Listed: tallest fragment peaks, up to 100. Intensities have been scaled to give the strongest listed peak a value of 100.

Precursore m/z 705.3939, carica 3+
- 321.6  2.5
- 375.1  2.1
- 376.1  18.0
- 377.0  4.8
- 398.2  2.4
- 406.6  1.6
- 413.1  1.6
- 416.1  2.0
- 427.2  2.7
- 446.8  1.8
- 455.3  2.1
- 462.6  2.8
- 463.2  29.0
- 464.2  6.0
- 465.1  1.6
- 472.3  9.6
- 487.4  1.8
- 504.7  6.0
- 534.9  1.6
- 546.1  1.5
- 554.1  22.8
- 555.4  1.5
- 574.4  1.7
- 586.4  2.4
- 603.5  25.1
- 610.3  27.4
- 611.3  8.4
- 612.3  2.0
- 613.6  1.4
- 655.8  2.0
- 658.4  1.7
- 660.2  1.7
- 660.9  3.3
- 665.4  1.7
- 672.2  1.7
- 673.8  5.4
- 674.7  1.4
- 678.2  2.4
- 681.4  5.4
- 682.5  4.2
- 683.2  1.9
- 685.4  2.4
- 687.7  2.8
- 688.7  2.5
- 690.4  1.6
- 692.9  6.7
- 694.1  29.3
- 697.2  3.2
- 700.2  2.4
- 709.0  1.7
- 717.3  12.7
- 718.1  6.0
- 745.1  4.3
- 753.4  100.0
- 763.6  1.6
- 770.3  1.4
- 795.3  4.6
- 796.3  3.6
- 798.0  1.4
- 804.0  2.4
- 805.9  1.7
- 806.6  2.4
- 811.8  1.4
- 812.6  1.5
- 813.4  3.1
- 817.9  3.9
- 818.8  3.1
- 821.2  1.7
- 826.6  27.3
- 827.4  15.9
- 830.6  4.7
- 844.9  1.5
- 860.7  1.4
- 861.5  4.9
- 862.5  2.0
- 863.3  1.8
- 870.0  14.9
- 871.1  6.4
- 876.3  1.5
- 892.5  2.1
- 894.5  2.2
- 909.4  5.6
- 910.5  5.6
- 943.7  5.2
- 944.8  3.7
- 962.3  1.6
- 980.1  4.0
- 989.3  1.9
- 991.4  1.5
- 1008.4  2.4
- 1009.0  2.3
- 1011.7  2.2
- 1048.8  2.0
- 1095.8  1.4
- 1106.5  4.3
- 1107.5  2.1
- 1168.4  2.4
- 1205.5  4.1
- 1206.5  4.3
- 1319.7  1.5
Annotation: 376.1 is y(1)+ | 377.0 is y(1)+ isotope | 398.2 is y(5)++ | 463.2 is y(2)+ | 464.2 is y(2)+ isotope | 472.3 is b(7)++ | 504.7 is y(7)++ | 554.1 is b(8)++ | 586.4 is y(8)++ | 603.5 is b(9)++ | 610.3 is y(3)+ | 611.3 is y(3)+ isotope | 681.4 is y(4)+ | 685.4 is b(5)-NH3+ | 717.3 is b(11)++ | 795.3 is y(5)+ | 813.4 is b(6)-NH3+ | 826.6 is b(13)++ | 870.0 is b(14)++ | 892.5 is y(6)-NH3+ | 909.4 is y(6)+ | 1106.5 is b(8)+ | 1107.5 is b(8)+ isotope
Possible sequences:
1) [TMT6plex]-VTSGQQIYVNNAFSK[TMT6plex] 0.99
Mods: a TMT 6/10/11-plex tag on the N-terminus and a TMT 6/10/11-plex tag on K15 | Formula: C89[13C]8H154N22[15N]2O28 | Calculated mass: 2113.1573 Da | Matched intensity: 42% | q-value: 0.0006 | Source protein: NACHT and WD repeat domain-containing protein 2 (Nwd2, Q6P5U7) | Species: Mus musculus | Measured neutral mass: 2113.160 Da | Order not shown by the fragments: V1-I7

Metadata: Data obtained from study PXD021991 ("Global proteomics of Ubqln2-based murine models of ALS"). Organisms in this study: Homo sapiens and Mus musculus. Sample details: material: hippocampus; tmt channels: Ubqln2 knockout and wild type littermates mixed; method: TMT10-plex SPS-MS3, Orbitrap Fusion; fraction: 2. Digestion: trypsin. Peptide fragmentation: CID. Fragment masses are of low resolution, good to about 0.5 m/z.